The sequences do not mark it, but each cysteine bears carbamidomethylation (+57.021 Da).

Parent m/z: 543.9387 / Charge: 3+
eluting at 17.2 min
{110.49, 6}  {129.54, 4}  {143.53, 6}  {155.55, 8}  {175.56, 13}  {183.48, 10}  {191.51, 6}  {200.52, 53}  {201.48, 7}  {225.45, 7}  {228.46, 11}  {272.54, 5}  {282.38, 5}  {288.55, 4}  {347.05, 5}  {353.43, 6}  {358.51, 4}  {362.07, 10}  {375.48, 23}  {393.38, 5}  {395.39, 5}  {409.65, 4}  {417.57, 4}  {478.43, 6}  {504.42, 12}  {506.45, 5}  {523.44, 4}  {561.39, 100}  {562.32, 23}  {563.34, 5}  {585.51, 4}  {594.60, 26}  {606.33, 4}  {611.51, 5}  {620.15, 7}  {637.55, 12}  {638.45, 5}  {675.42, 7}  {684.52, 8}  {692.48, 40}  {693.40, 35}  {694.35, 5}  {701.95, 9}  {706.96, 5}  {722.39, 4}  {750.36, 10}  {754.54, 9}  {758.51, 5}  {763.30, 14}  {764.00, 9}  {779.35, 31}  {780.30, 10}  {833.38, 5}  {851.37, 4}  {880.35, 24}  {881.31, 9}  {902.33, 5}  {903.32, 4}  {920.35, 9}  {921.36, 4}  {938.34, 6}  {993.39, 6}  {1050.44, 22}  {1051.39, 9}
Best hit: NLQSHGLTSMGESLR [firm, 99%]
Elemental formula: C66H112N22O24S; Matched intensity: 60%; Bond coverage: 11 of 14; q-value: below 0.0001; Order not fixed by the main ion series: Q3-S4, S13-R15
Marked peaks:
375.48,y3
504.42,y4
561.39,y5
692.48,y6
779.35,y7
880.35,y8
1050.44,y10
594.60,y11 2+
701.95,y13 2+
758.51,y14 2+
228.46,b2
637.55,b6
750.36,b7
675.42,y6-NH3
200.52,a2
562.32,y5 M+1
638.45,b6 M+1
780.30,y7 M+1
881.31,y8 M+1
1051.39,y10 M+1

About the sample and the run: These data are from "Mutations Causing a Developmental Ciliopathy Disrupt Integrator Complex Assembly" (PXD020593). Organisms in this study: Drosophila melanogaster and Homo sapiens. The enzyme used for digestion was trypsin. Instrument used: Orbitrap Fusion. MS2 resolution: low (0.5 m/z tolerance).